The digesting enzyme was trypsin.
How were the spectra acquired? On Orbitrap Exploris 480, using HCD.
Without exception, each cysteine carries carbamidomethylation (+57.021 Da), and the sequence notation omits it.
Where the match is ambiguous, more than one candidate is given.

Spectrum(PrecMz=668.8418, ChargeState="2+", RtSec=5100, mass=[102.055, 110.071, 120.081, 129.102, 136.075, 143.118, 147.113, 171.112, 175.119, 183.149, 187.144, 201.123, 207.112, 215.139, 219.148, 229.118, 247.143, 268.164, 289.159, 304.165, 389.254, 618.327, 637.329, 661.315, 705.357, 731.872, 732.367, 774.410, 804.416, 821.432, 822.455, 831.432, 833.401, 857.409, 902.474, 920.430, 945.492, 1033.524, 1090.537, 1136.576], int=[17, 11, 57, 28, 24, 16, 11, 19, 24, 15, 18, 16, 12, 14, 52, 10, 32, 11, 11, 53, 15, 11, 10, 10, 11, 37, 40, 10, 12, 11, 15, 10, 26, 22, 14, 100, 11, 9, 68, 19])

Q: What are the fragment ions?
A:
y1 175.119
y5 661.315
y7 833.401
y10 1090.537
b2 247.143
b3 304.165
b9 920.430
b10 1033.524
a2 219.148
internal-GI-CO 143.118
internal-GI 171.112
internal-IS 201.123
internal-DI 229.118
immonium E 102.055
immonium F 120.081

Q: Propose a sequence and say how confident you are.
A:
1. VFGISTAEDIER (confidence 0.99)

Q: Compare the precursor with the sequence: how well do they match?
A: The m/z calculates to 668.8408, so the error is +1.5 ppm.

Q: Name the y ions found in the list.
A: y1, y5, y7 and y10.

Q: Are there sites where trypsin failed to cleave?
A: No missed cleavages.